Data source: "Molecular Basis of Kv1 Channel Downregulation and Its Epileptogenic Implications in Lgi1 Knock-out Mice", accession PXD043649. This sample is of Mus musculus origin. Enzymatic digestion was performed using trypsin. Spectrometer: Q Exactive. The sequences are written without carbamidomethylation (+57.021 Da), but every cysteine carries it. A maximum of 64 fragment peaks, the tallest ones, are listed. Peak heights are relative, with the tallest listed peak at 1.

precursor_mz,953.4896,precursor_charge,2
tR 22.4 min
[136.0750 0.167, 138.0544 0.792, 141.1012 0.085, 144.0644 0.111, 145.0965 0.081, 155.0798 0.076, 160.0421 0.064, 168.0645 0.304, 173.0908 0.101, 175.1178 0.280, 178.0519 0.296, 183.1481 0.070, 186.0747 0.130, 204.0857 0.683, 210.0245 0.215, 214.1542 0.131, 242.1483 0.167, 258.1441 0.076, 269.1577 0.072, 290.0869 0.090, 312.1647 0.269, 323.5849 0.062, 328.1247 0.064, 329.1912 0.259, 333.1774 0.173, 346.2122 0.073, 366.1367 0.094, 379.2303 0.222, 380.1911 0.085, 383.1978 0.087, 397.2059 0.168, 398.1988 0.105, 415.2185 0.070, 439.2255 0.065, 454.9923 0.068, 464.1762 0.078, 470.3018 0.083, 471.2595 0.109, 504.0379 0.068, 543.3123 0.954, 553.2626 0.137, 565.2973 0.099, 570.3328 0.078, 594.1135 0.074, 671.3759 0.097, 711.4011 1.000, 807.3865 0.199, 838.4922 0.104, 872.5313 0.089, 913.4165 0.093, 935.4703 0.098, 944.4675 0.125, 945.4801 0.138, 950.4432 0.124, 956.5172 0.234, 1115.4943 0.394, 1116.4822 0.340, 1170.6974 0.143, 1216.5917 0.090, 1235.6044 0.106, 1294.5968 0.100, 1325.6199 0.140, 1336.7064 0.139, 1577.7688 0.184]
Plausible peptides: {"ATGPAPGPSVDRETVAAPGR": "highly likely, 90%"}
Error: -3.0 ppm | Bonds covered: 8 of 19 | Source protein: Microtubule-associated protein 6 (Map6, Q7TSJ2) | Species: Mus musculus | Neutral mass: 1904.965 Da
What each peak is: [(145.0965, "a2"), (155.0798, "b2-H2O"), (173.0908, "b2"), (175.1178, "y1"), (242.1483, "int VAA"), (312.1647, "y3-NH3"), (329.1912, "y3"), (380.1911, "b5-H2O"), (383.1978, "y4-NH3"), (398.1988, "b5"), (471.2595, "y5"), (570.3328, "y6"), (671.3759, "y7"), (944.4675, "precursor-H2O++"), (950.4432, "b11"), (956.5172, "y9"), (1235.6044, "b13"), (1336.7064, "y13-H2O"), (1577.7688, "b17")]